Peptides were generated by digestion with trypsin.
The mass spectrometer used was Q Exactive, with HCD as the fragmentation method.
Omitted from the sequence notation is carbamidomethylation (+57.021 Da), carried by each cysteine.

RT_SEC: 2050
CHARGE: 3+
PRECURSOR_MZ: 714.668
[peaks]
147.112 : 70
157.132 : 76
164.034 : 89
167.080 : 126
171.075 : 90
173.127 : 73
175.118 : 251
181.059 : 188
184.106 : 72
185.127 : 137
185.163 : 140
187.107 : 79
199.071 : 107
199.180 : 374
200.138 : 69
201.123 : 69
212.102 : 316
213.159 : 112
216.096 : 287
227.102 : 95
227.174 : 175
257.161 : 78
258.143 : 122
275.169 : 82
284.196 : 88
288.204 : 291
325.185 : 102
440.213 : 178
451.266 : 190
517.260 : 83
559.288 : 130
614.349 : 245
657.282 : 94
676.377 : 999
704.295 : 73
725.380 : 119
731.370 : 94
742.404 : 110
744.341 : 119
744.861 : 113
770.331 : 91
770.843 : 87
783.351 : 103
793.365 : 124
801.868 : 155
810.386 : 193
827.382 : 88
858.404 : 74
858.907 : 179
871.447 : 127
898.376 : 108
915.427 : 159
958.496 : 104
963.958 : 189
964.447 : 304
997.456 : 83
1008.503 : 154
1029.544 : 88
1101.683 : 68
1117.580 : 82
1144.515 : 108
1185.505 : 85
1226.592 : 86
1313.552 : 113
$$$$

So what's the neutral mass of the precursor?
2140.982 Da, which is the difference m/z − 1.00728 multiplied by 3.

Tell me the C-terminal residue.
Residue: lysine (K).

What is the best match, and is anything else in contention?
SQPNLDTCAFHEQPELQK (prob. 99%)

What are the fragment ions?
| m/z | ion |
|---|---|
| 147.112 | y1 |
| 199.071 | b2-17 |
| 216.096 | b2 |
| 257.161 | y2-18 |
| 258.143 | y2-17 |
| 275.169 | y2 |
| 325.185 | int(PNL) |
| 440.213 | int(PNLD) |
| 614.349 | y5 |
| 725.380 | y6-17 |
| 742.404 | y6 |
| 744.341 | y12^2+ |
| 801.868 | y13^2+ |
| 858.404 | y14^2+ |
| 871.447 | y7 |
| 898.376 | b8-18 |
| 915.427 | y15^2+ |
| 963.958 | y16^2+ |
| 1008.503 | y8 |
| 1226.592 | y10 |

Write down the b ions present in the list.
b2.

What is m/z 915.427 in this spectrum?
Identity of m/z 915.427: y15^2+ - the last 15 residues (NLDTCAFHEQPELQK), charge 2+.

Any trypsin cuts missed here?
No missed sites.